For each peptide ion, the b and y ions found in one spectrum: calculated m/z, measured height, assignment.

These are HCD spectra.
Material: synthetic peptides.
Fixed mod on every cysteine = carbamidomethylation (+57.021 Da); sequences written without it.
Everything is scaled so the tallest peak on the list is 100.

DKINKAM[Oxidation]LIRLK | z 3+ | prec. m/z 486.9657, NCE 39
{147.113, 46%} <y1>
{244.129, 72%} <b2>
{260.197, 23%} <y2>
{265.195, 2%} <y4^2>
{321.737, 4%} <y5^2>
{335.698, 4%} <b6^2>
{357.213, 36%} <b3>
{395.254, 10%} <y6^2>
{416.298, 57%} <y3>
{430.773, 24%} <y7^2>
{471.256, 8%} <b4>
{494.820, 67%} <y8^2>
{529.382, 87%} <y4>
{551.842, 92%} <y9^2>
{599.351, 11%} <b5>
{608.384, 71%} <y10^2>
{642.466, 100%} <y5>
{789.502, 51%} <y6>
{860.539, 80%} <y7>
{988.634, 10%} <y8>
{1102.677, 4%} <y9>

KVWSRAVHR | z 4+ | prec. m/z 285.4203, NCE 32
{156.593, 6%} <y2^2>
{175.119, 100%} <y1>
{312.178, 26%} <y2>
{363.212, 49%} <y6^2>
{411.246, 13%} <y3>
{414.248, 12%} <b7^2>
{414.250, 12%} <b3>
{456.252, 54%} <y7^2>
{482.283, 34%} <y4>

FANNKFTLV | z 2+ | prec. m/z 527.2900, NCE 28
{118.086, 51%} <y1>
{219.113, 52%} <b2>
{231.170, 47%} <y2>
{332.218, 3%} <y3>
{333.156, 7%} <b3>
{412.208, 15%} <b7^2>
{447.199, 7%} <b4>
{468.751, 8%} <b8^2>
{479.286, 5%} <y4>
{575.294, 13%} <b5>
{607.381, 13%} <y5>
{721.424, 14%} <y6>
{722.362, 22%} <b6>
{823.410, 100%} <b7>
{835.467, 68%} <y7>
{906.504, 32%} <y8>
{936.494, 43%} <b8>

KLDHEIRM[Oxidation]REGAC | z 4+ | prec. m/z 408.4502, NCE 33
{179.048, 100%} <y1>
{242.186, 3%} <b2>
{247.640, 6%} <b4^2>
{250.086, 5%} <y2>
{298.171, 2%} <b7^3>
{307.107, 1%} <y3>
{312.161, 3%} <b5^2>
{347.183, 2%} <b8^3>
{357.213, 7%} <b3>
{368.703, 3%} <b6^2>
{425.529, 14%} <y10^3>
{442.231, 3%} <b10^3>
{461.238, 5%} <b11^3>
{484.917, 17%} <b12^3>
{494.272, 6%} <b4>
{501.566, 14%} <y12^3>
{504.739, 14%} <y8^2>
{569.261, 18%} <y9^2>
{623.315, 4%} <b5>
{637.790, 8%} <y10^2>
{662.843, 10%} <b10^2>
{695.304, 7%} <y11^2>

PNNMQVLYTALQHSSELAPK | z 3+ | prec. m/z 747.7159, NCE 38
{147.113, 27%} <y1>
{212.103, 41%} <b2>
{244.166, 100%} <y2>
{315.203, 13%} <y3>
{326.146, 47%} <b3>
{428.287, 5%} <y4>
{434.730, 4%} <y8^2>
{457.186, 16%} <b4>
{585.245, 11%} <b5>
{641.344, 5%} <y12^2>
{644.361, 6%} <y6>
{684.313, 16%} <b6>
{731.393, 15%} <y7>
{779.417, 4%} <y14^2>
{797.397, 7%} <b7>
{868.452, 18%} <y8>
{996.511, 5%} <y9>
{1109.595, 7%} <y10>
{1180.632, 4%} <y11>
{1281.680, 4%} <y12>
{1444.743, 4%} <y13>
{1557.827, 3%} <y14>

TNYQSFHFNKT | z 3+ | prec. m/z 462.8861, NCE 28
{120.066, 35%} <y1>
{216.098, 100%} <b2>
{248.160, 29%} <y2>
{323.669, 16%} <y5^2>
{362.203, 16%} <y3>
{379.161, 29%} <b3>
{397.203, 11%} <y6^2>
{440.719, 62%} <y7^2>
{504.749, 21%} <y8^2>
{509.272, 34%} <y4>
{586.280, 81%} <y9^2>
{634.296, 11%} <b10^2>
{643.302, 25%} <y10^2>
{646.331, 41%} <y5>
{793.399, 16%} <y6>
{880.431, 64%} <y7>
{1008.490, 13%} <y8>

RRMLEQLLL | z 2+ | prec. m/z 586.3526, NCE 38
{132.102, 18%} <y1>
{245.186, 24%} <y2>
{343.692, 59%} <b5^2>
{407.721, 100%} <b6^2>
{464.263, 49%} <b7^2>
{520.805, 25%} <b8^2>
{686.377, 11%} <b5>
{814.435, 16%} <b6>
{927.519, 6%} <b7>

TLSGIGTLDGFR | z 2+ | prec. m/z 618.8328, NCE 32
{175.119, 9%} <y1>
{215.139, 35%} <b2>
{302.171, 4%} <b3>
{359.193, 10%} <b4>
{379.209, 35%} <y3>
{472.277, 2%} <b5>
{494.236, 7%} <y4>
{607.320, 10%} <y5>
{708.367, 13%} <y6>
{765.389, 89%} <y7>
{878.473, 11%} <y8>
{935.495, 34%} <y9>
{1022.527, 100%} <y10>

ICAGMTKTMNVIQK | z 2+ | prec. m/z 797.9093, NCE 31
{147.113, 76%} <y1>
{274.122, 83%} <b2>
{275.171, 73%} <y2>
{345.159, 30%} <b3>
{388.255, 49%} <y3>
{402.181, 23%} <b4>
{533.221, 8%} <b5>
{601.367, 23%} <y5>
{604.285, 26%} <b11^2>
{625.833, 27%} <y11^2>
{634.269, 11%} <b6>
{660.827, 9%} <b12^2>
{661.352, 53%} <y12^2>
{724.857, 12%} <b13^2>
{732.407, 20%} <y6>
{741.367, 100%} <y13^2>
{762.364, 12%} <b7>
{833.455, 52%} <y7>
{863.411, 28%} <b8>
{961.550, 36%} <y8>
{994.452, 10%} <b9>
{1062.598, 66%} <y9>
{1108.495, 45%} <b10>
{1193.638, 23%} <y10>
{1250.660, 43%} <y11>
{1320.647, 40%} <b12>
{1321.697, 97%} <y12>
{1448.706, 22%} <b13>

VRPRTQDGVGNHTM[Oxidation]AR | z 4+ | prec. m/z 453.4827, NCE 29
{175.119, 4%} <y1>
{246.156, 4%} <y2>
{247.623, 3%} <y4^2>
{255.169, 1%} <b4^2>
{256.177, 4%} <b2>
{305.693, 1%} <b5^2>
{316.153, 10%} <y5^2>
{393.191, 14%} <y3>
{401.685, 3%} <y7^2>
{427.236, 21%} <b7^2>
{439.897, 18%} <b12^3>
{455.746, 5%} <b8^2>
{473.580, 11%} <b13^3>
{479.730, 5%} <y9^2>
{486.900, 1%} <y13^3>
{494.239, 29%} <y4>
{505.281, 3%} <b9^2>
{519.251, 12%} <y14^3>
{522.592, 2%} <b14^3>
{533.791, 14%} <b10^2>
{537.243, 2%} <y10^2>
{546.271, 3%} <b15^3>
{590.813, 100%} <b11^2>
{631.298, 3%} <y5>
{659.342, 5%} <b12^2>
{802.362, 1%} <y7>